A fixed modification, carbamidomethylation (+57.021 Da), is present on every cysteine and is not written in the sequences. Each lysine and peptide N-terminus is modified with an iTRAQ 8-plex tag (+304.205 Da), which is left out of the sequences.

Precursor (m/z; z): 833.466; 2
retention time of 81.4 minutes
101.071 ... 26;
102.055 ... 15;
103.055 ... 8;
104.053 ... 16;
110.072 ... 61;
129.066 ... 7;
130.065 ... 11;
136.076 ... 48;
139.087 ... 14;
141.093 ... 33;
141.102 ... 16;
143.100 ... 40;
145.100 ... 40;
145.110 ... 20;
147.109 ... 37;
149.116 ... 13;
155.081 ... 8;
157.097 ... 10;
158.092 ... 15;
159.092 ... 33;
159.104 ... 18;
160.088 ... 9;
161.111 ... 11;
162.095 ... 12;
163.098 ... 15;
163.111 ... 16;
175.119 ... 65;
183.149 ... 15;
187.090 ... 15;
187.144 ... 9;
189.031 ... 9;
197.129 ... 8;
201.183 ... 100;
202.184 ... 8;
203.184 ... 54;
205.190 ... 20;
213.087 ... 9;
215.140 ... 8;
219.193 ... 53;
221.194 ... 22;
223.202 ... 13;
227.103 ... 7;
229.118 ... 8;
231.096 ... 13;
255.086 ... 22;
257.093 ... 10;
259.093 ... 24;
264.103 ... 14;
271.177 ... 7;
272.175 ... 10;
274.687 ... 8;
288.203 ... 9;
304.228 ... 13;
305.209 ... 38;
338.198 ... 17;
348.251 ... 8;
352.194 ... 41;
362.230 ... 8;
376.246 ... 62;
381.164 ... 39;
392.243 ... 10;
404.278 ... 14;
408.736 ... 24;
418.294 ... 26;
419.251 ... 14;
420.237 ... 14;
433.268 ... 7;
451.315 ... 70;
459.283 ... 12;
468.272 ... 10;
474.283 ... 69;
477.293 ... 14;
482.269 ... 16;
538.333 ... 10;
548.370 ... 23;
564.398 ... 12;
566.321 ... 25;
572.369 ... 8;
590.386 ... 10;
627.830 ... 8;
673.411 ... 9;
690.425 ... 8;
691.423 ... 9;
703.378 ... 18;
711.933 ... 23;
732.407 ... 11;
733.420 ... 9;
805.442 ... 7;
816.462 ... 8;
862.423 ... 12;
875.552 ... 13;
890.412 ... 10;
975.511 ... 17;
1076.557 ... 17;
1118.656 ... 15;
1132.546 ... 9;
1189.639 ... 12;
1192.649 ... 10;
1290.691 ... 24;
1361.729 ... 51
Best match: ATLTLAMADWLR, 99%
Calculated monoisotopic mass: 1664.9227 Da
Share of listed intensity explained: 22%
Cleavages seen: 9 of 11
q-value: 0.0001
Protein match: Synemin (SYNM, O15061)
Protein positions: 281-292
Observed mass: 1664.917 Da
Residues the ladder does not order: M7-D9
Ion assignments: 175.12 [y1], 288.20 [y2], 474.28 [y3], 862.42 [y7], 975.51 [y8], 1076.56 [y9], 1189.64 [y10], 1290.69 [y11], 376.25 [b1], 477.29 [b2], 590.39 [b3], 691.42 [b4], 875.55 [b6], 1192.65 [b9], 158.09 [y1-17], 271.18 [y2-17], 459.28 [b2-18], 572.37 [b3-18], 673.41 [b4-18], 348.25 [a1], 104.05 [immonium M], 159.09 [immonium W]

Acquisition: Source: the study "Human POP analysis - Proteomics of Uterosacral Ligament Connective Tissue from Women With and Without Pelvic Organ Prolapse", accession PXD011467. Taxon: Homo sapiens. Experimental condition: material: uterosacral ligament connective tissue. The protein sample was treated with trypsin for digestion. Run on Q Exactive.